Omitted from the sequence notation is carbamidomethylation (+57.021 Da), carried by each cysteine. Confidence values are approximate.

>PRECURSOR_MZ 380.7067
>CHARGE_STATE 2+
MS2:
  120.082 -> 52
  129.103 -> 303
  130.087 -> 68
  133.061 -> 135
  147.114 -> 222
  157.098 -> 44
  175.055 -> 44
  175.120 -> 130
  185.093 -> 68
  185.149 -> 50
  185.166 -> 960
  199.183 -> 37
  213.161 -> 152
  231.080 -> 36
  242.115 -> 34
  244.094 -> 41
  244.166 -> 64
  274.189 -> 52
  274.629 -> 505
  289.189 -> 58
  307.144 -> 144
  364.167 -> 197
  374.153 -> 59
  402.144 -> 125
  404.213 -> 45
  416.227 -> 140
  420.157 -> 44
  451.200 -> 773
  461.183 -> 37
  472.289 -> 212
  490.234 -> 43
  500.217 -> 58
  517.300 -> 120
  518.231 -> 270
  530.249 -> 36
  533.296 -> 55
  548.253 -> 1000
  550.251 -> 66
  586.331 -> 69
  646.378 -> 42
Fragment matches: 147.114: y1 +K | 307.144: y2 +C | 364.167: y3 +G | 451.200: y4 +S | 548.253: y5 +P | 274.629: y5(2+) | 213.161: b2 +LV | 129.103: y1-H2O | 130.087: y1-NH3 | 185.166: a2 | 157.098: internal PS-CO | 185.093: internal PS | 242.115: internal PSG | 402.144: internal PSGC
Match: LVPSGCK 99%
Modified residues: only the fixed ones; Precursor error: +5.2 ppm; Intensity explained: 70%; Cleavages seen: 5 of 6; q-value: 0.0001; Order taken from the database: L1-V2

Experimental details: Sample: Arabidopsis thaliana. Conditions of this sample: strain: Col-0; genotype: wild type; material: seedlings (cotyledons); treatment: lincomycin; time: 6 days after sowing; extract: soluble protein fraction. Protease for the digest: trypsin. Spectra from Q Exactive.